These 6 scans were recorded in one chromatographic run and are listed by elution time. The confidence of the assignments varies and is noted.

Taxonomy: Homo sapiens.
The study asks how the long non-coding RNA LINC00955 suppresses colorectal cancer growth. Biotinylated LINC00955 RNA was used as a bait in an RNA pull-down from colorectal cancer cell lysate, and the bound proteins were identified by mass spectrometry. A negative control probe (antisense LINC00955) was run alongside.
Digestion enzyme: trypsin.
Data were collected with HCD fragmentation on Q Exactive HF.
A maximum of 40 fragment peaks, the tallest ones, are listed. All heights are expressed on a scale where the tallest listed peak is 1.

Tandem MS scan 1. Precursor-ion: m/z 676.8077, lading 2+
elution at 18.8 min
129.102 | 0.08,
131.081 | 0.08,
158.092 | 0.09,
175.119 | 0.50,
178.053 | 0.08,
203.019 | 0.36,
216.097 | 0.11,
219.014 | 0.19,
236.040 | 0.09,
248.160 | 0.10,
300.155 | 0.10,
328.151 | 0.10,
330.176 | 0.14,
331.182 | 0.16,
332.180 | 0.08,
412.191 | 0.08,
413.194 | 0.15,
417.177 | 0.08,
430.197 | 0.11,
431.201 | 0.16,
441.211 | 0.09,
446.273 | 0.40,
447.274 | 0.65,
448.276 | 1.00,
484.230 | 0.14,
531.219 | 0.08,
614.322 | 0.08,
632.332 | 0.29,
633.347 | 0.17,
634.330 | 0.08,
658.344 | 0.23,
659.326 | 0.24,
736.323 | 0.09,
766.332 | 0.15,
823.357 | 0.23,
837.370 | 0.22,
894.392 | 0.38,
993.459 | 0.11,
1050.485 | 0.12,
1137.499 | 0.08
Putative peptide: none found

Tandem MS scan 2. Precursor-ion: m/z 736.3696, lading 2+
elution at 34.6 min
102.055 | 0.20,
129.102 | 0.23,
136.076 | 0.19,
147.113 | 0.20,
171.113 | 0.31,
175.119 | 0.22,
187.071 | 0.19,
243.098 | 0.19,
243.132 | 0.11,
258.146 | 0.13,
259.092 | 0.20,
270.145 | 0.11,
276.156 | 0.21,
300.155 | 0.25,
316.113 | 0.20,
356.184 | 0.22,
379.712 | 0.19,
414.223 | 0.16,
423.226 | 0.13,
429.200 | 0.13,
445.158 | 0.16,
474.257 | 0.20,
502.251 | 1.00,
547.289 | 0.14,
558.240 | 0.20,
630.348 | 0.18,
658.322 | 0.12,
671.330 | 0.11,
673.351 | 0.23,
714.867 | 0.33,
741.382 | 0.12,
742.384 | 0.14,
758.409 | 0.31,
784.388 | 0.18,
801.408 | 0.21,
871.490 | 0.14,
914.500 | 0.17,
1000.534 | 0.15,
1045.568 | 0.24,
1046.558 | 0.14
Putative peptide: IGEEEIQK[Carbamyl]PEEK, 0.85
Modified residues: carbamylation on K8 | Theoretical neutral mass: 1470.7202 Da
Peak assignments: 102.055 (imm(E)), 129.102 (y1-H2O), 147.113 (y1), 171.113 (b2), 187.071 (GE internal), 243.132 (EI internal), 258.146 (y2-H2O), 259.092 (EE internal), 276.156 (y2), 300.155 (b3), 316.113 (GEE internal), 429.200 (b4), 445.158 (GEEE internal), 502.251 (y4), 558.240 (b5), 671.330 (b6), 673.351 (y5), 784.388 (y6-NH3), 801.408 (y6), 914.500 (y7)

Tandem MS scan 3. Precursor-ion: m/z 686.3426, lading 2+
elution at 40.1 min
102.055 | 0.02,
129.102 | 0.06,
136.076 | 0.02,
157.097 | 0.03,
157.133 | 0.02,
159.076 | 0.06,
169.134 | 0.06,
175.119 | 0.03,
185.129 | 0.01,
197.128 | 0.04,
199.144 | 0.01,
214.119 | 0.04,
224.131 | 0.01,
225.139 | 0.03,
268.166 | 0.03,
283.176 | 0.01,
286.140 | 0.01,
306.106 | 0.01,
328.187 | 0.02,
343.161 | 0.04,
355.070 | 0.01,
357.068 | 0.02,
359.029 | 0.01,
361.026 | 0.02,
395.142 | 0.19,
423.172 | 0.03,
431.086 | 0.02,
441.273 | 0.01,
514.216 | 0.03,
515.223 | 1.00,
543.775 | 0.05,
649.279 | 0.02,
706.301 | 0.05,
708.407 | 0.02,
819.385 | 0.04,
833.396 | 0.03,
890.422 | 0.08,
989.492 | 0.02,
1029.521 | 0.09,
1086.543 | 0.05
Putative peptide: VGEPVALSEEE[Carbamidomethyl]R, 0.25 / VGEPVALSEE[Carbamidomethyl]ER, 0.25 / VGEPVALSE[Carbamidomethyl]EER, 0.25
The doubt is over which residue is modified.
Peak assignments under the best match: 102.055 (imm(E)), 129.102 (a2), 157.097 (b2), 175.119 (y1), 286.140 (b3), 543.775 (y9++), 706.301 (y5), 819.385 (y6), 890.422 (y7), 989.492 (y8), 1086.543 (y9)

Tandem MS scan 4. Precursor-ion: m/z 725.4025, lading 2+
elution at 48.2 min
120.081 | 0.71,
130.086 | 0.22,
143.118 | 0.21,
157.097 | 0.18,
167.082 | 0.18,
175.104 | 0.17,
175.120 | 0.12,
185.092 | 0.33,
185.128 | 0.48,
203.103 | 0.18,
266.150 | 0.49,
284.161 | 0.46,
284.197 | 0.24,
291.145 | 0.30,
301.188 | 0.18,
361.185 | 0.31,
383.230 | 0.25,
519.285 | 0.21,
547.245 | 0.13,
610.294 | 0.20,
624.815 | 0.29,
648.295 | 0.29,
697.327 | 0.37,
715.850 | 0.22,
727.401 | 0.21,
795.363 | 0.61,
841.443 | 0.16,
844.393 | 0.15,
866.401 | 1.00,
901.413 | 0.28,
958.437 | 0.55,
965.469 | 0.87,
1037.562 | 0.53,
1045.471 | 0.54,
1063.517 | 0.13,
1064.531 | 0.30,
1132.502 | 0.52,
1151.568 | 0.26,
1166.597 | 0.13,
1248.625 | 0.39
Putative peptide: unknown

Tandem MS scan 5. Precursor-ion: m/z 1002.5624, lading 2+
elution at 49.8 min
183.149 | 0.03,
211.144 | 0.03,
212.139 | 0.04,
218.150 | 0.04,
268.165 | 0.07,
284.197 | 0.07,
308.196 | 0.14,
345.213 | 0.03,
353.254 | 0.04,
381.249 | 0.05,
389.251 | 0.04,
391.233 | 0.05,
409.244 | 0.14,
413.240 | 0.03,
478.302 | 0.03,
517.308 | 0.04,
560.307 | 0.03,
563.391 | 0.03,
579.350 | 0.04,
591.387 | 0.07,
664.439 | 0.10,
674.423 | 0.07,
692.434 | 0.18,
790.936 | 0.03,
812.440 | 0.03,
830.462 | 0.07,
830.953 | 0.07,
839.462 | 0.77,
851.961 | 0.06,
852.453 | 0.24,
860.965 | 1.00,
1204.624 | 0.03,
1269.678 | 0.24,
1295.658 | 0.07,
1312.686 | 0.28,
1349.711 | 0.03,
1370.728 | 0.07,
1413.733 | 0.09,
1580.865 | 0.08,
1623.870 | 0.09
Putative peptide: LGLPPLTPEQQEALQK[Carbamyl]AK, 0.90
Modified residues: carbamylation on K16 | Theoretical neutral mass: 2003.1051 Da
Peak assignments: 183.149 (LP-CO internal), 211.144 (LP internal), 218.150 (y2), 268.165 (GLP internal), 284.197 (b3), 308.196 (LPP internal), 353.254 (a4), 381.249 (b4), 389.251 (y3), 409.244 (PPLT internal), 478.302 (b5), 517.308 (y4), 563.391 (a6), 591.387 (b6), 664.439 (a7), 674.423 (b7-H2O), 692.434 (b7), 812.440 (y14++), 851.961 (y15-H2O++), 852.453 (y15-NH3++), 860.965 (y15++), 1295.658 (y11-NH3), 1312.686 (y11), 1413.733 (y12), 1623.870 (y14)

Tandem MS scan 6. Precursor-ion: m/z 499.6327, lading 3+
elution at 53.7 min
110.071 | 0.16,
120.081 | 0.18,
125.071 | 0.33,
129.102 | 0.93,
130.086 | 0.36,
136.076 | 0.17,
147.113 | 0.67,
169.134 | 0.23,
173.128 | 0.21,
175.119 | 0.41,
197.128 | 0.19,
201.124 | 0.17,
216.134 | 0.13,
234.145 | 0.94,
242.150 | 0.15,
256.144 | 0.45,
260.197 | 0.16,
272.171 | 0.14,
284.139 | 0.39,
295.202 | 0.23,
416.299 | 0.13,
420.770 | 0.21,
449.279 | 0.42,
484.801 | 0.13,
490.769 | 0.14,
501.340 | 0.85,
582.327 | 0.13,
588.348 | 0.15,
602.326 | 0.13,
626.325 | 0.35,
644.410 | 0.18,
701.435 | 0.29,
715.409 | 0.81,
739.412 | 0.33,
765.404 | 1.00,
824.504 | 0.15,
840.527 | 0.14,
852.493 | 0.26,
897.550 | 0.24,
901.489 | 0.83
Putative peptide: QSTVLAPVID[Carbamidomethyl]LKR, 0.40
Peak assignments: 175.119 (y1), 416.299 (y3), 449.279 (y7++), 484.801 (y8++), 582.327 (b6-H2O), 588.348 (y4), 701.435 (y5), 897.550 (y7)